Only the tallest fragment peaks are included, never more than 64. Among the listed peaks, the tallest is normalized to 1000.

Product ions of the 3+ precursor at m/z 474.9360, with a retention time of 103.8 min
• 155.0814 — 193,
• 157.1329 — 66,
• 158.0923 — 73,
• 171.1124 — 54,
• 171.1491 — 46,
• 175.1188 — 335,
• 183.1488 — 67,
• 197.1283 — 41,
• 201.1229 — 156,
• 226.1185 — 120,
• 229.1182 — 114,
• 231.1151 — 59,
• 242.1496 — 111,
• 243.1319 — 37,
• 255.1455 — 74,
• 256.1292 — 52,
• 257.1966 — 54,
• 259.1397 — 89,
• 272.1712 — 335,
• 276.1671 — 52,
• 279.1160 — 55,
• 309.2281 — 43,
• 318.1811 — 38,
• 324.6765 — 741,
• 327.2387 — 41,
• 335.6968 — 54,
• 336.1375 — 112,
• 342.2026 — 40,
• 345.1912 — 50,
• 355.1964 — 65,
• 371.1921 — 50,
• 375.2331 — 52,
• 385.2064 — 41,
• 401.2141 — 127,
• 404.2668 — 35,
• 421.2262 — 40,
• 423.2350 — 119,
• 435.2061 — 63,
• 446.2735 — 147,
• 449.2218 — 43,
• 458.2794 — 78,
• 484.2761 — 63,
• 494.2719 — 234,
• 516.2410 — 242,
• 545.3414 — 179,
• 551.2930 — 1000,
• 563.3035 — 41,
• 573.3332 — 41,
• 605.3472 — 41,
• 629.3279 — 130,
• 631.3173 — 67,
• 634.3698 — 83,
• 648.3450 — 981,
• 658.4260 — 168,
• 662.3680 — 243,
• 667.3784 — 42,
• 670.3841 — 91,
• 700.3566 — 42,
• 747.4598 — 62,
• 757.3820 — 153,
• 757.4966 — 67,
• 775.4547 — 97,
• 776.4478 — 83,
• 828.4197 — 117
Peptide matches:
- KVVMFGLPGAFTR, probability 0.99
Calculated mass: 1421.7853 Da | Share of listed intensity explained: 62% | Bonds covered: 10 of 12 | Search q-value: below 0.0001 | Species: Ruegeria pomeroyi | Observed mass: 1421.786 Da | Order taken from the database: K1-V3
Peak annotations: 175.12: y1; 276.17: y2; 423.24: y3; 494.27: y4; 551.29: y5; 648.35: y6; 324.68: y6²⁺; 327.24: b3; 458.28: b4; 605.35: b5; 662.37: b6; 775.45: b7; 158.09: y1-NH3; 259.14: y2-NH3; 631.32: y6-NH3; 401.21: y8-NH3²⁺; 309.23: b3-H2O; 634.37: a6; 747.46: a7; 155.08: int. PG; 171.11: int. GL; 226.12: int. PGA; 231.12: int. VM; 279.12: int. MF; 318.18: int. FGL; 336.14: int. MFG; 435.21: int. VMFG; 449.22: int. MFGL
Probably mixed in: AAVELLAGALDEPR, 3+, precursor 475.60. Ions: 242.15: b3; 272.17: y2; 371.19: b4; 484.28: b5; 516.24: y4; 629.33: y5; 700.36: y6; 757.38: y7; 828.42: y8

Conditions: The study's record names Alteromonas macleodii and Ruegeria pomeroyi DSS-3. Experimental condition: strain: DSS-3; material: cells; medium: acetate. Enzymatic digestion was performed using trypsin. These spectra were measured on Orbitrap Fusion.